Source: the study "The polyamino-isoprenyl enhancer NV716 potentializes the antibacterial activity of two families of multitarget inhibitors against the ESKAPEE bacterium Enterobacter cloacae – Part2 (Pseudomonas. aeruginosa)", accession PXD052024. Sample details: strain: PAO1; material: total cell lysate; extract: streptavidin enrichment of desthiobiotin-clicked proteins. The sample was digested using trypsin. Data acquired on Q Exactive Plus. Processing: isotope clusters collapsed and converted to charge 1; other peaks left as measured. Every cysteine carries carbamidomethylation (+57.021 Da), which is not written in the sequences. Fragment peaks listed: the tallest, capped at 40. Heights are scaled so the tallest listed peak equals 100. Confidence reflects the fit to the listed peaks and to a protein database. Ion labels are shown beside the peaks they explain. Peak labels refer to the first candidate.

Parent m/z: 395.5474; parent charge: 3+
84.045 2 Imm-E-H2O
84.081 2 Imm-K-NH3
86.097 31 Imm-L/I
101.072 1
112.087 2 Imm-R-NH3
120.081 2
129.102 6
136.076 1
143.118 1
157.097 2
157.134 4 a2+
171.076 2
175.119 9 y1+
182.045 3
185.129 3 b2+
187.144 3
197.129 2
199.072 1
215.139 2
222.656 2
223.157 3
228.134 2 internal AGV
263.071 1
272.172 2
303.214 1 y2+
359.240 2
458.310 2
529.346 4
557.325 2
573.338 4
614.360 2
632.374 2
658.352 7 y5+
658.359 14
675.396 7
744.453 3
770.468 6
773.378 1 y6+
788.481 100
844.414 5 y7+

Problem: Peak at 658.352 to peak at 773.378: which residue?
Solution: The step is 115.026; aspartate (D) has residue mass 115.027 and matches it.

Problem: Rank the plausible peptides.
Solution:
#1 LAGVADPEEKR, probability 0.99

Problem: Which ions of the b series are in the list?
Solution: b2.

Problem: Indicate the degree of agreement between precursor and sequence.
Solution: A theoretical m/z of 395.5472 puts the error at +0.6 ppm.